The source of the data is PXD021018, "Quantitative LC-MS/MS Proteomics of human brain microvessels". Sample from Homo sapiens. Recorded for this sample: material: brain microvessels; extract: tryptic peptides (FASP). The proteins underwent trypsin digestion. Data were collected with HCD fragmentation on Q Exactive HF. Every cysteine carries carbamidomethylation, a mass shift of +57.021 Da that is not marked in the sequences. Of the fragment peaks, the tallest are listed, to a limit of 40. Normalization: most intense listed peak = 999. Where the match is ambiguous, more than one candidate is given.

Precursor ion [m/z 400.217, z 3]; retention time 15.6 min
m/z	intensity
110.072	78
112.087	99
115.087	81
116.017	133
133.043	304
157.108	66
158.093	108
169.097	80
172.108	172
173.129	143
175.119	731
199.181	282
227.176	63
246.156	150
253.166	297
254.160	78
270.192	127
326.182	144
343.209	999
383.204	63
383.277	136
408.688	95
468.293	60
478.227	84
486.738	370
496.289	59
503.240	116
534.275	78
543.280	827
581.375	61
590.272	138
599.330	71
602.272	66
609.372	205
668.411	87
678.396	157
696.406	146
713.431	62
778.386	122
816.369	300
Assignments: {"y1+": 175.119, "y2+": 246.156, "y3+": 343.209, "y3++": 172.108, "y4+": 503.240, "y5+": 590.272, "y7+": 816.369, "y7++": 408.688, "y8++": 486.738, "y9++": 543.280, "b2+": 227.176, "b3+": 383.277, "b5+": 609.372, "b6+": 696.406, "y1-H2O+": 157.108, "y1-NH3+": 158.093, "y3-NH3+": 326.182, "y8-NH3++": 478.227, "y9-H2O++": 534.275, "b6-H2O+": 678.396, "a2+": 199.181, "a5+": 581.375, "a6+": 668.411, "internal PA": 169.097, "internal RP": 254.160, "internal LR": 270.192, "internal RPE": 383.204, "internal LRPE": 496.289, "Imm-R-NH3": 112.087, "Imm-C(cam)": 133.043}
Best hit: LLRPESCPAR
Reliability: firm, 99%
Monoisotopic mass: 1197.6288 Da; Share of listed intensity explained: 85%; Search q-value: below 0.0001; Order taken from the database: P4-E5